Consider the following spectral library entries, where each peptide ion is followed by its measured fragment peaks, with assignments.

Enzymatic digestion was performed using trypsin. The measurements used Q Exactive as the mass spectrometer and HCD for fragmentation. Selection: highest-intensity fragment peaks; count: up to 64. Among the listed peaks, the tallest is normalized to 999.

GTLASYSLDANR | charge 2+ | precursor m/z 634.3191
101.071,61  110.072,154  113.071,90  120.081,215  129.102,258
130.086,101  131.082,122 [a2+]  136.076,399 [imm Y]  141.066,138 [b2-H2O+]  143.118,46
145.097,55  147.113,150  157.133,130 [internal LA-CO]  158.092,75 [y1-NH3+]  159.076,223 [b2+]
159.113,60  169.134,58  173.092,60  173.128,122 [internal SL-CO]  175.119,322 [y1+]
185.092,91  185.128,149 [internal LA]  187.108,79  187.144,120 [internal TL-CO]  197.128,51 [internal TL-H2O]
199.180,43  200.103,44  201.123,102 [internal SL]  207.113,75  212.103,42
215.139,80 [internal TL]  223.108,137 [internal SY-CO]  226.155,100  228.097,75  228.134,47
230.113,46  235.107,89  246.108,61  251.103,56 [internal SY]  254.150,999 [b3-H2O+]
272.137,69 [y2-NH3+]  272.160,296 [b3+]  289.162,63 [y2+]  299.135,51  304.128,43
315.202,59 [a4+]  341.181,71  343.172,44 [y3-NH3+]  343.197,54 [b4+]  360.198,541 [y3+]
373.151,48  412.217,52 [b5-H2O+]  458.199,42 [y4-NH3+]  475.227,205 [y4+]  486.237,44
588.310,175 [y5+]  593.351,151  675.341,663 [y6+]  690.392,219  838.405,450 [y7+]
907.430,60 [y8-H2O+]  925.437,728 [y8+]  978.465,62 [y9-H2O+]  996.474,425 [y9+]
Assignment confidence: 99%

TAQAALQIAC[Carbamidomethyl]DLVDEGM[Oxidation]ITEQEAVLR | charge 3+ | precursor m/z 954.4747
199.108,100  200.103,104 [internal AQ]  201.123,177 [internal DL-CO]  205.065,160 [internal GM[Oxidation]]  212.103,153
213.159,97 [internal LV]  215.103,142 [internal VD]  215.139,136 [internal IT]  216.097,150  226.119,108
228.134,163  229.118,150 [internal DL]  231.097,106 [internal TE]  242.150,152 [internal LQ]  243.134,97
245.077,173 [internal DE]  256.166,101 [internal AAL]  271.139,107 [internal AQA]  276.064,180 [internal C[Carbamidomethyl]D]  288.203,600 [y2+]
297.156,102  298.139,111  299.137,122  301.150,354 [b3+]  302.098,411 [internal DEG]
331.130,488  347.102,143 [internal AC[Carbamidomethyl]D]  354.174,106 [b4-H2O+]  355.235,96 [internal LQI]  372.188,135 [b4+]
387.193,105  387.272,139 [y3+]  389.148,123 [internal C[Carbamidomethyl]DL]  408.191,114  425.215,113 [b5-H2O+]
432.191,102  443.224,202 [b5+]  449.134,129 [internal DEGM[Oxidation]]  458.309,212 [y4+]  460.187,189 [internal IAC[Carbamidomethyl]D]
520.241,110  556.308,220 [b6+]  587.353,133 [y5+]  588.740,115  684.365,140 [b7+]
687.949,122  715.410,415 [y6+]  771.582,103  778.330,100  788.437,114
797.451,183 [b8+]  844.448,209 [y7+]  878.436,132  945.501,999 [y8+]  989.281,118
1037.518,153  1058.581,478 [y9+]  1144.541,121 [y20-H2O++]  1198.649,362 [y11-CH4SO+]  1347.096,122
1443.900,120  1640.035,132  1906.689,138  2426.952,151
Assignment confidence: 99%

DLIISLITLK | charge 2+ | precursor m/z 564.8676
84.045,42  84.081,46 [imm K-NH3]  86.093,11  86.097,999 [imm L/I]  87.056,11
91.968,49  91.972,25  102.055,13  110.072,11  120.081,253
129.102,77 [y1-H2O+]  130.065,13  130.087,39 [y1-NH3+]  133.065,27  136.076,51
141.102,14  143.118,17  147.113,97 [y1+]  173.129,35  175.119,33
183.113,40  187.144,14 [internal IT-CO]  199.180,116 [internal LI-CO]  201.123,663 [a2+]  215.139,27 [internal IT]
227.175,43 [internal LI]  228.134,10  229.118,426 [b2+]  229.129,14  233.165,43
258.109,11  260.197,40 [y2+]  269.186,11  296.197,70  297.181,10
310.213,11  314.207,53 [a3+]  321.130,10  331.131,35  342.181,12
342.202,94 [b3+]  361.244,122 [y3+]  379.235,16  387.192,23  397.243,54
409.174,14  409.282,13  415.255,36 [internal SLIT]  474.329,39 [y4+]  492.318,28
510.327,53  528.340,13  587.411,32 [y5+]  674.445,157 [y6+]  787.528,168 [y7+]
900.612,59 [y8+]
Assignment confidence: 99%